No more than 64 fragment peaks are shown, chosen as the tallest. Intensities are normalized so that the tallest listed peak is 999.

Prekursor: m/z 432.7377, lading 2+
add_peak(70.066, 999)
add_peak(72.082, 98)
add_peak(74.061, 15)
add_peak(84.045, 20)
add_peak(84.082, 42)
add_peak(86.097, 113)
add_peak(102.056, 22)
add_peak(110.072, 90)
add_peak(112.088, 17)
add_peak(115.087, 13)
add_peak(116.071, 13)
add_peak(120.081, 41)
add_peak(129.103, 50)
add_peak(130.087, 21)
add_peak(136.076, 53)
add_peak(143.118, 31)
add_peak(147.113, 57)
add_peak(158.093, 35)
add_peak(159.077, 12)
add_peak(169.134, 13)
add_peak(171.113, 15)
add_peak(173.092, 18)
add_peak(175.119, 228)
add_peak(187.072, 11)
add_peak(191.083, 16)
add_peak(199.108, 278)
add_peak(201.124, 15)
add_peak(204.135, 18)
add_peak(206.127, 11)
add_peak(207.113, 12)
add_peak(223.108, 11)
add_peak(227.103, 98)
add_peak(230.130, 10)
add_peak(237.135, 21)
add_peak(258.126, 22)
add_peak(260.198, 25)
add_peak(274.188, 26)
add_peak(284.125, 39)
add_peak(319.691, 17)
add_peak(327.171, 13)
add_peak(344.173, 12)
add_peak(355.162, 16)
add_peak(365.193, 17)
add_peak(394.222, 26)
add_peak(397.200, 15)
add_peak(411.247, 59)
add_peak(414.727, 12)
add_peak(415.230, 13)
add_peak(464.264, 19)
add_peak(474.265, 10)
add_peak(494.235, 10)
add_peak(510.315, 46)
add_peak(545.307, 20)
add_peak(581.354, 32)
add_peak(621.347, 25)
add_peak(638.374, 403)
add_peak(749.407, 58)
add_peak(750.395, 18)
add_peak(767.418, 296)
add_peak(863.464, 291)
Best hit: PEGAVHVR (0.99)
Monoisotopic mass: 863.4613 Da | Intensity explained: 75% | Cleavages seen: 7 of 7 | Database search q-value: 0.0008 | Species: Streptomyces rimosus | Measured neutral mass: 863.461 Da | Termini: one end was not made by the enzyme | Residues the ladder does not order: none
Fragment ions: 70.066 imm. P | 638.374 y6 | 767.418 y7 | 199.108 a2 | 175.119 y1 | 72.082 imm. V | 227.103 b2 | 110.072 imm. H | 411.247 y3 | 749.407 y7-H2O | 510.315 y4 | 284.125 b3 | 158.093 y1-NH3 | 581.354 y5 | 143.118 internal-AV-CO | 394.222 y3-NH3 | 274.188 y2 | 621.347 y6-NH3 | 102.056 imm. E | 237.135 internal-VH | 84.045 imm. E-H2O | 750.395 y7-NH3 | 112.088 imm. R-NH3 | 365.193 internal-GAVH | 319.691 y6²⁺ | 355.162 b4 | 171.113 internal-AV | 159.077 internal-EG-CO | 187.072 internal-EG

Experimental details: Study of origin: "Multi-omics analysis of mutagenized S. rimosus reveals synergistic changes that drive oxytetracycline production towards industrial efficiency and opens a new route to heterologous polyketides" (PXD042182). The sample was obtained from Streptomyces rimosus subsp. rimosus. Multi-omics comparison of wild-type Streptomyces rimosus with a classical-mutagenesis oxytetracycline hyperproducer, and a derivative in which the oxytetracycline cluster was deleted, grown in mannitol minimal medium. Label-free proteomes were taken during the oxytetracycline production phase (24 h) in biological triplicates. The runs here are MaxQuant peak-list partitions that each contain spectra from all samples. Experimental condition: material: cells. Digestion protease: trypsin. Instrument: Q Exactive HF. Multiply charged fragments may be listed at their singly charged m/z, since the data were charge-deconvoluted.